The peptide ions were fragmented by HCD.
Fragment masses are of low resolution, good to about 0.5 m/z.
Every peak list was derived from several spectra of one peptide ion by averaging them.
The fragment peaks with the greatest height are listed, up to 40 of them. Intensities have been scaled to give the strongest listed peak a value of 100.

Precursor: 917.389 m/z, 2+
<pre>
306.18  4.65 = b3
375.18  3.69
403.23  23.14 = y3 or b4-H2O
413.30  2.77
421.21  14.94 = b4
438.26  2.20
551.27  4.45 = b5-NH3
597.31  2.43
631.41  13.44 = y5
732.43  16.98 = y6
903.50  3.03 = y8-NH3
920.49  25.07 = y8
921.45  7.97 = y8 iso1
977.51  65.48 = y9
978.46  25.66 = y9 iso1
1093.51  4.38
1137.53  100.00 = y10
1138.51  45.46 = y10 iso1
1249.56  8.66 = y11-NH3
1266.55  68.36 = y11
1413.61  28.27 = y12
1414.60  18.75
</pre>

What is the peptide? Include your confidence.
GTFDFEC[+57.0215]GSTTNNVER
Estimated probability: 0.99
Alternatives: -

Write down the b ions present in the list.
b3 and b4.

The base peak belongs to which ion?
The signal at m/z 1137.53 corresponds to y10, namely the last 10 residues (CGSTTNNVER), charge 1+.

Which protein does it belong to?
Glutamate/aspartate import solute-binding protein (gltI, P37902), residues 105 to 120.